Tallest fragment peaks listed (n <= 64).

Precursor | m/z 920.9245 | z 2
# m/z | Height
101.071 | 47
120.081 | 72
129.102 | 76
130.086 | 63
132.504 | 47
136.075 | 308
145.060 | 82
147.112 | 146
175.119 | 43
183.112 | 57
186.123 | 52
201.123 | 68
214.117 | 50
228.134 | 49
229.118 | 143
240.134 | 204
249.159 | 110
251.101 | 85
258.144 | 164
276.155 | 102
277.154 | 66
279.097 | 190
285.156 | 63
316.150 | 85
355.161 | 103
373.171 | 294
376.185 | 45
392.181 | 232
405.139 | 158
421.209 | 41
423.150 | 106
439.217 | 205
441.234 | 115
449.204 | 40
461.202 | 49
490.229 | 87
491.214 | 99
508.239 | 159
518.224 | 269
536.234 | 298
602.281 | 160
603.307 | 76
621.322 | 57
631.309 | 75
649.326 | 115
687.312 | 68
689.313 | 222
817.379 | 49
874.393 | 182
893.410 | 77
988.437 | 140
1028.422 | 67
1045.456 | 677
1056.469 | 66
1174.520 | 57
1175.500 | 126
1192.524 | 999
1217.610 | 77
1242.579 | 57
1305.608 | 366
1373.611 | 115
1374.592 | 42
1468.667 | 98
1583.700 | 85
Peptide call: GSIDYIFGNGQSYYEK
Match confidence: 0.99
Mods: none | Calculated monoisotopic mass: 1839.8315 Da | Intensity explained: 79% | Cleavages seen: 13 of 15 | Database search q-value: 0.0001 | Protein: Pectinesterase (AXG93_2931s1060, A0A176VVN6) | Protein positions: 231-246 | Measured neutral mass: 1839.834 Da | Residues the ladder does not order: G1-S2, G10-Q11
Matched peaks: 147.11: y1+ | 276.16: y2+ | 439.22: y3+ | 602.28: y4+ | 689.31: y5+ | 874.39: y7+ | 988.44: y8+ | 1045.46: y9+ | 1192.52: y10+ | 1305.61: y11+ | 1468.67: y12+ | 1583.70: y13+ | 145.06: b2+ | 258.14: b3+ | 373.17: b4+ | 536.23: b5+ | 129.10: y1-H2O+ | 130.09: y1-NH3+ | 421.21: y3-H2O+ | 1028.42: y9-NH3+ | 1174.52: y10-H2O+ | 1175.50: y10-NH3+ | 240.13: b3-H2O+ | 355.16: b4-H2O+ | 518.22: b5-H2O+ | 631.31: b6-H2O+ | 508.24: a5+ | 183.11: SI-H2O internal | 201.12: SI internal | 229.12: ID internal | 249.16: YI-CO internal | 251.10: SY internal | 277.15: YI internal | 279.10: DY internal | 316.15: SID internal | 392.18: IDY internal | 101.07: imm Q | 120.08: imm F | 136.08: imm Y

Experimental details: The biological material was derived from Marchantia polymorpha. Recorded for this sample: run type: fraction series; material: thallus with rhizoids; pooled conditions: Tak-1, Tak-2, Mpfer-1, Mpmri-1; extract: strong cation exchange fractionation; fraction: SCX fraction 5. The peptides result from digestion with trypsin. The fragmentation method was HCD, and the measurements were made on Q Exactive Plus.